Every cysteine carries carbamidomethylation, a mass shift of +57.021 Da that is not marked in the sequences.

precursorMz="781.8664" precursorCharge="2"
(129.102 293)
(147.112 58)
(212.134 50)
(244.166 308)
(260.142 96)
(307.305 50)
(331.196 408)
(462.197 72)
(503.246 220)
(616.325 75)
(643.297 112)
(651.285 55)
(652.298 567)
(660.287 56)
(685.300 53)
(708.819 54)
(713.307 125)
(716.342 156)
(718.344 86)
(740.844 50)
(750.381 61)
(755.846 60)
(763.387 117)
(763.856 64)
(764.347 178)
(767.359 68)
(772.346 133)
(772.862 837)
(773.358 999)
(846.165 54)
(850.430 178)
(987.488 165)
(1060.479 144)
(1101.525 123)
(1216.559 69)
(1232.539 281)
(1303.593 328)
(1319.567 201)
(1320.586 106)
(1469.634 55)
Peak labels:
y(1) 147.112
y(2) 244.166
y(3) 331.196
y(5) 503.246
y(6) 616.325
y(7) 763.387
y(8) 850.430
y(9) 987.488
y(10) 1101.525
y(11) 1216.559
y(12) 1303.593
y(12)(2+) 652.298
y(13)(2+) 716.342
b(2) 260.142
b(4) 462.197
b(6) 713.307
b(9) 1060.479
b(11) 1232.539
b(12) 1319.567
b(12)(2+) 660.287
b(13)(2+) 708.819
y(1)-H2O 129.102
y(12)-H2O(2+) 643.297
b(12)-H2O(2+) 651.285
parent-H2O(2+) 772.862
parent-NH3(2+) 773.358
Top hit: MKSDNHSFLGDSPK (almost certain, 99%)
PTMs: none | Molecular formula: C66H103N19O23S | Monoisotopic mass: 1561.7195 Da | Error: -0.8 ppm | Intensity explained: 85% | Observed mass: 1561.718 Da | Order not fixed by the main ion series: G10-D11

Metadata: Sample details: run type: standard. Fragmentation: HCD. Source: synthetic peptides.